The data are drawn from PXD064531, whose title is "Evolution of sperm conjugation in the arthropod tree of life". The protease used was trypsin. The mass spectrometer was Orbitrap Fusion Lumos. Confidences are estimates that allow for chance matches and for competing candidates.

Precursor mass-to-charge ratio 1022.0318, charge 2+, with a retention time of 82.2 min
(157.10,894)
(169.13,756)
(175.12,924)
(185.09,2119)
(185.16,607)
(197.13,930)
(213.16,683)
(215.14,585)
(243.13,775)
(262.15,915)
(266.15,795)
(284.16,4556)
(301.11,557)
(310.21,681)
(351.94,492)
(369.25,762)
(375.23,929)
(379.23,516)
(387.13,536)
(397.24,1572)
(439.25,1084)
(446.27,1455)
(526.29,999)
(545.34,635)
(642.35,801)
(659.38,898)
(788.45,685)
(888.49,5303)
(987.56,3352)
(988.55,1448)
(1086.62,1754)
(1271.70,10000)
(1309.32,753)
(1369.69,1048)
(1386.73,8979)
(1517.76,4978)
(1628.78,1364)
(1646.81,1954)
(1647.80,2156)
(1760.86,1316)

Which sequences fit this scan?
SPVLEMN[+0.9840]GQVVTQNVAISR
Confidence in the match: very high

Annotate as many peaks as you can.
157.10 (a2) | 169.13 (internal-PV-CO) | 175.12 (y1) | 185.09 (b2) | 185.16 (internal-VL-CO) | 197.13 (internal-PV) | 213.16 (internal-VL) | 215.14 (internal-LE-CO) | 243.13 (internal-LE) | 262.15 (y2) | 266.15 (b3-H2O) | 284.16 (b3) | 301.11 (internal-N[+0.9840]GQ) | 310.21 (internal-PVL) | 369.25 (a4) | 375.23 (y3) | 379.23 (b4-H2O) | 397.24 (b4) | 439.25 (internal-PVLE) | 446.27 (y4) | 526.29 (b5) | 545.34 (y5) | 642.35 (y6-NH3) | 659.38 (y6) | 888.49 (y8) | 987.56 (y9) | 1086.62 (y10) | 1271.70 (y12) | 1369.69 (y13-NH3) | 1386.73 (y13) | 1517.76 (y14) | 1646.81 (y15) | 1647.80 (y15 isotope)

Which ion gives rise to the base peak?
The peak at m/z 1271.70 belongs to y12, i.e. the last 12 residues (GQVVTQNVAISR), charge 1+.

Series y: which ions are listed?
y1, y2, y3, y4, y5, y6, y8, y9, y10, y12, y13, y14 and y15.

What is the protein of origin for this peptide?
glutathione transferase (g.26286, A0A1B6FCA1, Cuerna arida), residues 76 to 94.

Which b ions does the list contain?
b2, b3, b4 and b5.